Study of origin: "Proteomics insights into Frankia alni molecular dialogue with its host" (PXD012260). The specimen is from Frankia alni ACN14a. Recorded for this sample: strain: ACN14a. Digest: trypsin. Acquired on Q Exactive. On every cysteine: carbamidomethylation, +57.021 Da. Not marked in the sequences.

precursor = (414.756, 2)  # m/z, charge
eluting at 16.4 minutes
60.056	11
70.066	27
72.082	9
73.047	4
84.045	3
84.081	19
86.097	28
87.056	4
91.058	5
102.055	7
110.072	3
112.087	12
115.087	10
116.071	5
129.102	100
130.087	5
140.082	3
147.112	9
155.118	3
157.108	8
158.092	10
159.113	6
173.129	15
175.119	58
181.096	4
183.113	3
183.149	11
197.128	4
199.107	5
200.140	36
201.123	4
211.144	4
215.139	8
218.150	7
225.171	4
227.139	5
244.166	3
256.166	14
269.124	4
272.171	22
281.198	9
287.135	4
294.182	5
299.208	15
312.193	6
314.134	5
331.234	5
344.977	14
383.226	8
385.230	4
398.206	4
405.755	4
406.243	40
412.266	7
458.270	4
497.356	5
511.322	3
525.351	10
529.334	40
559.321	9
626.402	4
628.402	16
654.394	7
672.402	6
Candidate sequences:
  RLAALER, probability 0.98
Modifications: none
Formula: C35H65N13O10
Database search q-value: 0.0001
Precursor neutral mass: 827.497 Da
Order taken from the database: none
Peak assignments: 84.045 immonium E-H2O; 86.097 immonium L/I; 102.055 immonium E; 112.087 immonium R-NH3; 157.108 y1-H2O; 158.092 y1-NH3; 175.119 y1; 256.166 int LAA; 287.135 y2-NH3; 405.755 precursor-H2O^2; 406.243 precursor-NH3^2; 412.266 b4; 497.356 a5; 525.351 b5; 559.321 y5; 626.402 a6; 654.394 b6; 672.402 y6